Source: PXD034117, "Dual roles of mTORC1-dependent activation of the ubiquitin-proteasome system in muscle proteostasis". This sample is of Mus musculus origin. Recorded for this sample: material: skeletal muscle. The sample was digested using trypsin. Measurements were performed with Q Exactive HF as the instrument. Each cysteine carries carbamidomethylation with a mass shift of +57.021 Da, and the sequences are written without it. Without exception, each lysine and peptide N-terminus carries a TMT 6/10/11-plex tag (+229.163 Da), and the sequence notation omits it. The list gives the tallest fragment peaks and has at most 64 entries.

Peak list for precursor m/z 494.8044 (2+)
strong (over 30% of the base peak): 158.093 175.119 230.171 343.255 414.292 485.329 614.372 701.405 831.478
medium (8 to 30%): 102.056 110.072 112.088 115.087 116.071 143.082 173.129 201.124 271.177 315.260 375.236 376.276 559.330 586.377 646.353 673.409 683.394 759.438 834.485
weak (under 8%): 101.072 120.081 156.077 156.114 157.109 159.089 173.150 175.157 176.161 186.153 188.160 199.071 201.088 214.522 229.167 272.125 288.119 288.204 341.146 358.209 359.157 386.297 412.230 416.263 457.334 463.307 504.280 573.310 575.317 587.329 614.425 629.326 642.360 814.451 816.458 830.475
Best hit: LAAESLR
Confidence: tentative
Also possible: LAAESIR (tentative)
These differ only by I and L, which have the same mass.
Peak assignments (first sequence):
- 175.119: y1
- 230.171: cleaved tag
- 614.372: b4
- 485.329: b3
- 158.093: y1-NH3
- 701.405: b5
- 414.292: b2
- 343.255: b1
- 375.236: y3
- 646.353: y6
- 315.260: a1
- 173.129: SL-CO internal
- 112.088: R-NH3 immonium
- 586.377: a4
- 683.394: b5-H2O
- 115.087: AA-CO internal
- 271.177: y2-NH3
- 673.409: a5
- 201.124: SL internal
- 143.082: AA internal
- 102.056: E immonium
- 358.209: y3-NH3
- 288.204: y2
- 457.334: a3
- 386.297: a2
- 504.280: y4
- 575.317: y5
- 201.088: AE internal
- 288.119: AES internal
- 157.109: y1-H2O
- 272.125: AAE internal
- 629.326: y6-NH3
- 359.157: AAES internal